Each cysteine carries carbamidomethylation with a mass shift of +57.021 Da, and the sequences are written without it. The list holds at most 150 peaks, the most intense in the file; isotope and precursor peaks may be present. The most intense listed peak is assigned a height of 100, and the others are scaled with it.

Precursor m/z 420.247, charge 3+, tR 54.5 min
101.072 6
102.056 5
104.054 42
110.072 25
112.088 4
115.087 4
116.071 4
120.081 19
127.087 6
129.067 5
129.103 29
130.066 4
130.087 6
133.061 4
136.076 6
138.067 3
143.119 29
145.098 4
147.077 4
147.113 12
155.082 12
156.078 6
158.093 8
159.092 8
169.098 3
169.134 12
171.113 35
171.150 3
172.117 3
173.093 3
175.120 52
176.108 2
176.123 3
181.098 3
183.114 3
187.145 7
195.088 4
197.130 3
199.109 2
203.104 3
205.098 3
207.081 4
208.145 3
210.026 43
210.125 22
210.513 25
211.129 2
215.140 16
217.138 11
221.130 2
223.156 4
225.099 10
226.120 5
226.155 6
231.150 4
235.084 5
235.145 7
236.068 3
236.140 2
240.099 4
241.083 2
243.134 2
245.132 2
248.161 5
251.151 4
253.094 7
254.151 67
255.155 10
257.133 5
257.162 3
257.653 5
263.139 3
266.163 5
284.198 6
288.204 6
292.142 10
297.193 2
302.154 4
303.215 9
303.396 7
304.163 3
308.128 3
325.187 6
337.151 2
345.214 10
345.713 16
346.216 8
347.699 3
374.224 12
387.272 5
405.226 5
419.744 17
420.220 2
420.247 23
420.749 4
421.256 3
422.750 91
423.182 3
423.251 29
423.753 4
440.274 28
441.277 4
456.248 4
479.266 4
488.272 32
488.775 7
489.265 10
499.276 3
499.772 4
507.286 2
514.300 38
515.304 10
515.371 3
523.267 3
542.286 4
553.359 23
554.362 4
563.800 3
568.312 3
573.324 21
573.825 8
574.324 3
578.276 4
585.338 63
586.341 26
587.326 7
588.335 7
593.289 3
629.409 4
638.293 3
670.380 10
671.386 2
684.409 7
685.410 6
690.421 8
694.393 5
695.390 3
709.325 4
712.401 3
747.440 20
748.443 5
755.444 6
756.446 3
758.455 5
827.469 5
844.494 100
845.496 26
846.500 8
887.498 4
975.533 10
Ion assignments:
ion	m/z
imm(M)	104.05
imm(H)	110.07
imm(R-NH3)	112.09
int. PG-CO	127.09
a2+	143.12
int. PG	155.08
y1-NH3+	158.09
b2+	171.11
b2+ 13C	172.12
y1+	175.12
y1+ 13C	176.12
int. GH	195.09
int. IM-CO	217.14
int. HI-CO	223.16
int. IM	245.13
int. HI	251.15
int. HK	266.16
b3+	284.20
int. PGH	292.14
int. GIM	302.15
y2+	303.22
y5++	345.71
y5++ 13C	346.22
y6++	374.22
int. PGHI	405.23
parent+++	420.25
y7++	422.75
int. MPGH	423.18
y7++ 13C	423.25
y7++ 13C2	423.75
y3+	440.27
y3+ 13C	441.28
y8++	488.27
y8++ 13C	488.78
int. PGHIH	542.29
y4+	553.36
y4+ 13C	554.36
y10++	573.32
y10++ 13C	573.83
y10++ 13C2	574.32
int. PGHIHK	670.38
int. PGHIHK 13C	671.39
y5+	690.42
y6+	747.44
y6+ 13C	748.44
y7-NH3+	827.47
y7+	844.49
y7+ 13C	845.50
y7+ 13C2	846.50
y8+	975.53
Ranked matches:
* IGIMPGHIHKR [0.99]
Chemical formula: C56H95N19O12S; Backbone bonds with an ion: 10 of 10; Source protein: Succinate--CoA ligase [ADP/GDP-forming] subunit alpha, mitochondrial (Scsalpha1, Q94522); Protein positions: 165-175; Species: Drosophila melanogaster

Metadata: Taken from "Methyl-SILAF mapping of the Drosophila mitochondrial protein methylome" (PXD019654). The sample derives from Drosophila melanogaster. Larvae grown on holidic food with light or isotope-labelled serine; total larval proteins reduced, alkylated, trypsin-digested, desalted on C18; LC-MS/MS on Q Exactive HF. Peptides were generated by digestion with trypsin. These are HCD spectra.